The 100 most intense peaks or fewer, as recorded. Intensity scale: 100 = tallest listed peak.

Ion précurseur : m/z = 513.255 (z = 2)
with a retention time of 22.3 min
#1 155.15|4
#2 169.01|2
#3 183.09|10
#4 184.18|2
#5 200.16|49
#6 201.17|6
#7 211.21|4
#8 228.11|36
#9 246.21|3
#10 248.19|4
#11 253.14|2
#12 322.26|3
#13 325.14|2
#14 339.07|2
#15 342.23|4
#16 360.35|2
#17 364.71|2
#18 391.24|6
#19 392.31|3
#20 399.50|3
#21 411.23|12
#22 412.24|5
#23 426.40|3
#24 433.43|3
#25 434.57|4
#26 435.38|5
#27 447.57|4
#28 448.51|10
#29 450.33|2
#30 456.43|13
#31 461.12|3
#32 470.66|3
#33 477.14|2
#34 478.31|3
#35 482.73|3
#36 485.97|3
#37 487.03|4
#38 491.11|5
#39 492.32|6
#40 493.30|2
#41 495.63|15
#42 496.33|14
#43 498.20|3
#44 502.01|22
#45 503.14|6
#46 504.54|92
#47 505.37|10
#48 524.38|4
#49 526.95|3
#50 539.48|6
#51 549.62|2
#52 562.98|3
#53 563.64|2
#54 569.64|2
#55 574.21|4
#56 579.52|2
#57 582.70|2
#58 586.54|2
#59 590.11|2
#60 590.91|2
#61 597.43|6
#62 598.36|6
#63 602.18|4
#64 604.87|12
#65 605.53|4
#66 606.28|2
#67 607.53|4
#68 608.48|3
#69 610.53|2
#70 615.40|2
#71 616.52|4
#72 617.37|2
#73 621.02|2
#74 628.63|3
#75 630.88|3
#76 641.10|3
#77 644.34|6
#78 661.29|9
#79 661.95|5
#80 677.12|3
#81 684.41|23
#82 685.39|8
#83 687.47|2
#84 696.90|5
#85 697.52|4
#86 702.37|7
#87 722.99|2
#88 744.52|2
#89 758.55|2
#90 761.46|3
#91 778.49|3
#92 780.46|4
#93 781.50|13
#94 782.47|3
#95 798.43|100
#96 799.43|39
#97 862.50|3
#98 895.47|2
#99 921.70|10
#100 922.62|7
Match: NLNSWYTK 99%
Elemental formula: C47H68N12O14
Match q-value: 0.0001
Species: Trypanosoma brucei
Measured neutral mass: 1024.495 Da
Order taken from the database: S4-W5, T7-K8
Assigned peaks: y6 = 798.43; prec-18^2 = 504.54; a2 = 200.16; y6+i = 799.43; b2 = 228.11; y5 = 684.41; y7^2 = 456.43; y3 = 411.23; y5+i = 685.39; b5-17 = 598.36; y6-18 = 780.46; b2-17 = 211.21; b3 = 342.23; y2 = 248.19; b7-17 = 862.50; b6-17 = 761.46; b6 = 778.49; b3-17 = 325.14

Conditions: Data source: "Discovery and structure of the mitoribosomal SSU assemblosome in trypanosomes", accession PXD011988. organism=Trypanosoma brucei brucei TREU927. Sample details: strain: TREU927; material: affinity-purified mitoribosomal small subunit assembly intermediate. Peptides were produced with trypsin as the protease. These spectra were measured on LTQ Orbitrap Elite. Fragment m/z values are accurate only to about 0.5.